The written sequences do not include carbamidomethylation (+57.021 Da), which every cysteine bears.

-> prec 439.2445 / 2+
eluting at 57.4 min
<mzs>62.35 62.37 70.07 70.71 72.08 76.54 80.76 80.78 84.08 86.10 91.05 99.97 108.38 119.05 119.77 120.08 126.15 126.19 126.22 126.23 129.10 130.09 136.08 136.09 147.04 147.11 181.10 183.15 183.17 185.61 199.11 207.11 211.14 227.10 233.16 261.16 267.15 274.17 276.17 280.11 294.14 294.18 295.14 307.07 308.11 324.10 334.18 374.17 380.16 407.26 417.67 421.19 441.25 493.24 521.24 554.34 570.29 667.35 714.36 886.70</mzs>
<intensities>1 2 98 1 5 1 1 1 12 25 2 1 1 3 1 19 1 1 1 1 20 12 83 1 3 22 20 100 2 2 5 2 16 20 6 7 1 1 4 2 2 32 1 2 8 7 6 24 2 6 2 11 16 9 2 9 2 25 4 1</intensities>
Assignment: PIPEFFK
Probability: 0.98
Formula: C45H64N8O10
Intensity explained: 68%
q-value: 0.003
Taxon: Drosophila melanogaster
Order not fixed by the main ion series: P1-I2
Peak annotations: 70.07 is immonium P, 84.08 is immonium K-17, 86.10 is immonium L/I, 120.08 is immonium F, 129.10 is y1-18, 130.09 is y1-17, 147.11 is y1, 183.15 is a2, 199.11 is int(PE-28), 211.14 is b2, 227.10 is int(PE), 267.15 is int(FF-28), 276.17 is y2-18, 294.18 is y2, 295.14 is int(FF), 334.18 is y5^2, 374.17 is int(PEF), 441.25 is y3, 521.24 is int(PEFF), 570.29 is y4, 667.35 is y5

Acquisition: Organism(s): Drosophila melanogaster. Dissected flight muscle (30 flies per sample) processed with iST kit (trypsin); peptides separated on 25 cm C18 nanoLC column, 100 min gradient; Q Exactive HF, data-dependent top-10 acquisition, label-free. Experimental condition: material: flight muscle. Digestion: trypsin. Precursors were fragmented using HCD; instrument: Q Exactive HF.